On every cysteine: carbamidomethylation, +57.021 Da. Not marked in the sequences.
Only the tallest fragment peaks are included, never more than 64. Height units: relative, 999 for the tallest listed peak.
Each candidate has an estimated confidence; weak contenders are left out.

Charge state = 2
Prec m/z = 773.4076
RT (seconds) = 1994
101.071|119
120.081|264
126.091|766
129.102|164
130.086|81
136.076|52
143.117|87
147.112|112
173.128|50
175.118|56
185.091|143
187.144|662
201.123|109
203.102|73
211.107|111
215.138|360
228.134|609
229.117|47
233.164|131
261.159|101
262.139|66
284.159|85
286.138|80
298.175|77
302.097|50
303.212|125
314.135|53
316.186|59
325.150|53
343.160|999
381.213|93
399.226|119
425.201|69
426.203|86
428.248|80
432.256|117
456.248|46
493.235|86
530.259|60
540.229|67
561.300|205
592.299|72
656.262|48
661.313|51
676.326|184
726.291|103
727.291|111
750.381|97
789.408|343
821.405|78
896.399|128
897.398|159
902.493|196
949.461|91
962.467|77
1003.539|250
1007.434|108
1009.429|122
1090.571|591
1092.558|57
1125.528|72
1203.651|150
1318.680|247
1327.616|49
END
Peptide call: [+42.0106]-GKDISTILDEERK
Confidence in the match: 99%
Alternatives: none close
Chemical formula: C65H112N18O25
Mass error: -2.6 ppm
Explained intensity: 58%
Cleavages seen: 11 of 12
Protein: Remodeling and spacing factor 1 (RSF1, Q96T23)
Species: Homo sapiens
Order not fixed by the main ion series: G1-K2
Explained peaks: 343.16 -> b3, 187.14 -> internal TI-CO, 228.13 -> b2, 1090.57 -> y9, 215.14 -> internal TI, 789.41 -> y6, 1003.54 -> y8, 1318.68 -> y11, 561.30 -> y4, 902.49 -> y7, 676.33 -> y5, 129.10 -> y1-H2O, 1203.65 -> y10, 303.21 -> y2, 432.26 -> y3, 147.11 -> y1, 211.11 -> b2-NH3, 201.12 -> internal IS, 130.09 -> y1-NH3, 428.25 -> a4, 325.15 -> b3-H2O, 173.13 -> internal IS-CO, 229.12 -> internal DI, 456.25 -> b4

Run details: This one is from Homo sapiens. Recorded for this sample: run type: fraction series; strain: MHCC97H; material: cells; health: hepatocellular carcinoma; method: Q Exactive, data-dependent LC-MS/MS. Peptides were fragmented with HCD.